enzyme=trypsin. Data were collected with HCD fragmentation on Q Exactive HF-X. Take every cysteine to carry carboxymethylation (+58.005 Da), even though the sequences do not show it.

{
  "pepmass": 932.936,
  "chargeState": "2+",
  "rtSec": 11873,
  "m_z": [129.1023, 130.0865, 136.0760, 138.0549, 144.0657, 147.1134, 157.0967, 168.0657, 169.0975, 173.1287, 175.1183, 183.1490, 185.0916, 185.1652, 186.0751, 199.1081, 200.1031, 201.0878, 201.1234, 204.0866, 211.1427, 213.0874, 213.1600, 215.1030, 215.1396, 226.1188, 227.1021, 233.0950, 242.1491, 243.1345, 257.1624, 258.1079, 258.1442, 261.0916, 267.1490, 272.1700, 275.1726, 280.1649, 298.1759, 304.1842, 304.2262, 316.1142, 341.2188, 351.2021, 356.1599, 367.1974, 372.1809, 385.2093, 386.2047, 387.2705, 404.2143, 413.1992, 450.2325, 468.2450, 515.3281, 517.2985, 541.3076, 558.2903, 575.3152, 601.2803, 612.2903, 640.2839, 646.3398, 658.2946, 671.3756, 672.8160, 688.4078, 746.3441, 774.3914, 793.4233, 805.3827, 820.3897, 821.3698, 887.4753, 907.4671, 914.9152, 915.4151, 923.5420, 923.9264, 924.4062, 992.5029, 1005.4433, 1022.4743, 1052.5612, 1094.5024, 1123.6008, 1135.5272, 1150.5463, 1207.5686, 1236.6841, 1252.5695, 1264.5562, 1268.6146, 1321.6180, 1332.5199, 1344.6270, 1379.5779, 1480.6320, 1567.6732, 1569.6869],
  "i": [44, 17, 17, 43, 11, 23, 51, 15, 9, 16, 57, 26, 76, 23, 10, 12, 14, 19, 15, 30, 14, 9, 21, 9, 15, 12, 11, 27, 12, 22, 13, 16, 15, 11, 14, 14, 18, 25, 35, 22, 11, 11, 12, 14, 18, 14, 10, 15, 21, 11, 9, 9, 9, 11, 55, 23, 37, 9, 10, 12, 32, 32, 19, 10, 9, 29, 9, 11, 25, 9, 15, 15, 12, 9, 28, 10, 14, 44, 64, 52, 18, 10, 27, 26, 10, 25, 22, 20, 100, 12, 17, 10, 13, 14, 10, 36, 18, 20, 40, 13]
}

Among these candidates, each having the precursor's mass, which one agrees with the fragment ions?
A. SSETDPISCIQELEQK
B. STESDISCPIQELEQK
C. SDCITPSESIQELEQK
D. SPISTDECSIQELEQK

Choice D, SPISTDECSIQELEQK. Count the b and y ions that match: 8 for A, 7 for B, 7 for C and 16 for D.

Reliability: fairly high
Annotated peaks: 147.1134 (y1) | 275.1726 (y2) | 404.2143 (y3) | 517.2985 (y4) | 646.3398 (y5) | 774.3914 (y6) | 887.4753 (y7) | 1135.5272 (y9) | 1264.5562 (y10) | 1379.5779 (y11) | 1480.6320 (y12) | 1567.6732 (y13) | 185.0916 (b2) | 298.1759 (b3) | 385.2093 (b4) | 601.2803 (b6) | 129.1023 (y1-18) | 130.0865 (y1-17) | 257.1624 (y2-18) | 258.1442 (y2-17) | 386.2047 (y3-18) | 280.1649 (b3-18) | 367.1974 (b4-18) | 468.2450 (b5-18) | 157.0967 (a2) | 923.9264 (p-18^2+) | 924.4062 (p-17^2+)